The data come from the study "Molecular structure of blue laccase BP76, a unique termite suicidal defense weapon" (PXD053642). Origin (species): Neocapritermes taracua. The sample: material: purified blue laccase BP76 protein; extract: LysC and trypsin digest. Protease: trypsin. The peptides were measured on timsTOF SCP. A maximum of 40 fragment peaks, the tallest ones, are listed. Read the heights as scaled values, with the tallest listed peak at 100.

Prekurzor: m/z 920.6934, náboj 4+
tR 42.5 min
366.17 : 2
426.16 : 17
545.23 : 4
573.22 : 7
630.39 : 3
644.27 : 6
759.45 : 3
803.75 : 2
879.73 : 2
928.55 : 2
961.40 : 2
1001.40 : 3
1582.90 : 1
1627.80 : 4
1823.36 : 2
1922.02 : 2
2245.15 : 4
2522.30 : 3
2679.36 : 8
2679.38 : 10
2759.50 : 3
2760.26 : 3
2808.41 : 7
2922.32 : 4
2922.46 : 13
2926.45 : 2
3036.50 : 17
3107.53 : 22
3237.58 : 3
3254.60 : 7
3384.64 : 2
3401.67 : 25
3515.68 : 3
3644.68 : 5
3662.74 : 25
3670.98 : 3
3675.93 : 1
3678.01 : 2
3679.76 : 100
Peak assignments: 630.39 = y6, 928.55 = y9 +GIQ, 1582.90 = y15, 1922.02 = y18 +SHD, 2245.15 = y20 +WH, 2679.38 = y24, 2808.41 = y25 +E, 2922.46 = y26 +N, 3036.50 = y27 +N, 3107.53 = y28 +A, 3254.60 = y29 +F, 1627.80 = y29²⁺, 3401.67 = y30 +F, 426.16 = b3 +YDF, 573.22 = b4 +F, 644.27 = b5 +A, 1001.40 = b8 +NNE, 879.73 = b22³⁺, 2922.32 = b25 +DGI, 3237.58 = y29-NH3, 3384.64 = y30-NH3, 545.23 = a4, 3679.76 = p, 366.17 = int FFA
Leading candidate: YDFFANNEGTLYWHSHDGLQKLDGIQGSIVVR (90%)
Formula: C167H243N45O50; Precursor mass error: -11.1 ppm; Intensity explained: 80%; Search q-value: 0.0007; From protein: Laccase BP76 (A0A0S3AND7); Protein positions: 169-200; Neutral mass: 3678.744 Da; Residues whose order the peaks leave open: Y1-D2, G9-Y12, W13-H14, S15-D17, G18-L22, G24-I25, G27-R32